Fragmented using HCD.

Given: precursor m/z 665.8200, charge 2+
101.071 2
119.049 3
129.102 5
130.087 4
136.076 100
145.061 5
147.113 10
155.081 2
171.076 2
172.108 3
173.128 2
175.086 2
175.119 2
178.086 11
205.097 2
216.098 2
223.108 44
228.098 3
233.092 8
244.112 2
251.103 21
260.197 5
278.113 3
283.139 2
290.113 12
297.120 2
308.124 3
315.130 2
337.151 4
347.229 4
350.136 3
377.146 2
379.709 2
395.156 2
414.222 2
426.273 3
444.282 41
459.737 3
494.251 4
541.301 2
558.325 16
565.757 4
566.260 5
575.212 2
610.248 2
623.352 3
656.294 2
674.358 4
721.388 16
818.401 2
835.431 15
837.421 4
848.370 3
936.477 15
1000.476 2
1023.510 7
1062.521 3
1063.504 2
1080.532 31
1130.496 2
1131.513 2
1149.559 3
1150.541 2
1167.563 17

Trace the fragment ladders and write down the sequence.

The precursor at m/z 665.8200, charge 2+, has a neutral mass of 1329.625 Da.

y fragments, read from the C-terminus, starting with one water and one proton (19.018):
y1 147.113: +128.095 = K
y2 260.197: +113.084 = L/I
y3 347.229: +87.032 = S
y4 444.282: +97.053 = P
y5 558.325: +114.043 = N
y6 721.388: +163.063 = Y
y7 835.431: +114.043 = N
y8 936.477: +101.046 = T
y9 1023.510: +87.033 = S
y10 1080.532: +57.022 = G
y11 1167.563: +87.031 = S
Beyond the last y ion, up to the whole peptide (MH+): 163.07 = Y

The b series is read from the N-terminus and starts from a proton (1.007):
b2 251.103: +250.096 = possibly S + Y
b3 308.124: +57.021 = G
b4 395.156: +87.032 = S
b6 610.248: +215.092 = possibly N + T, or Q + S

The match is the peptide YSGSTNYNPSLK. Its calculated mass is 1329.620 Da. The steps do not tell L from I, so the letters chosen there are not shown by the ladders.

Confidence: 99%
Matched peaks:
y1-H2O: 129.102
y1-NH3: 130.087
Y immonium: 136.076
int. SG: 145.061
y1: 147.113
int. TN: 216.098
a2: 223.108
b2-H2O: 233.092
b2: 251.103
y2: 260.197
int. NY: 278.113
b3-H2O: 290.113
b3: 308.124
y3: 347.229
b4-H2O: 377.146
b4: 395.156
y4-H2O: 426.273
y4: 444.282
y8-H2O 2+: 459.737
y5-NH3: 541.301
y5: 558.325
b6: 610.248
y6: 721.388
y7-NH3: 818.401
y7: 835.431
y8: 936.477
y9: 1023.510
y10-H2O: 1062.521
y10-NH3: 1063.504
y10: 1080.532
y11-H2O: 1149.559
y11-NH3: 1150.541
y11: 1167.563